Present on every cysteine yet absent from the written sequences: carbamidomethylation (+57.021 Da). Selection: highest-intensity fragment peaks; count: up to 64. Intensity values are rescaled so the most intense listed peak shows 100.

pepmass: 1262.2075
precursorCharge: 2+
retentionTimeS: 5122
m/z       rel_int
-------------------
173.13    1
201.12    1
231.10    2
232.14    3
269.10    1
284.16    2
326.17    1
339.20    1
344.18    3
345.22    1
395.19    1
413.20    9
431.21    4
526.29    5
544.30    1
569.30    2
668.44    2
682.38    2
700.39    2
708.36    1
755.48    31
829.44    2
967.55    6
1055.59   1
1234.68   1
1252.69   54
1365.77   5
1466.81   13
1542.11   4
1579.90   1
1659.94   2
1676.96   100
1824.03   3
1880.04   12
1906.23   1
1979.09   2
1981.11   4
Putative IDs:
- SLTEIVGFPITLPTSPDSPLIIGR (0.99)
Modified residues: none; Chemical formula: C116H191N27O35; Share of listed intensity explained: 89%; Neutral mass: 2522.400 Da; Stretches of unproven order: S1-L2, T3-E4, V6-G7, P13-S15, P16-D17, P19-I21, G23-R24
What each peak is:
a2+	173.13
b2+	201.12
internal TE	231.10
y2+	232.14
b3-H2O+	284.16
internal LTE-H2O	326.17
internal LTE	344.18
y3+	345.22
b4-H2O+	413.20
b4+	431.21
b5-H2O+	526.29
b5+	544.30
y6+	668.44
b7-H2O+	682.38
b7+	700.39
y7+	755.48
b8-H2O+	829.44
y9+	967.55
y12-H2O+	1234.68
y12+	1252.69
y13+	1365.77
y14+	1466.81
y15+	1579.90
y16-NH3+	1659.94
y16+	1676.96
y17+	1824.03

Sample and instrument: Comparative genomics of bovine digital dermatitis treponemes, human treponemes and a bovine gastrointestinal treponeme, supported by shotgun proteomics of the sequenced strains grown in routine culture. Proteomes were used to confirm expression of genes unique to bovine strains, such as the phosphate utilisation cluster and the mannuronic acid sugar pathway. Recorded for this sample: organism: Treponema phagedenis; material: cell pellet. For digestion, trypsin was used. The peptides were measured on Q Exactive.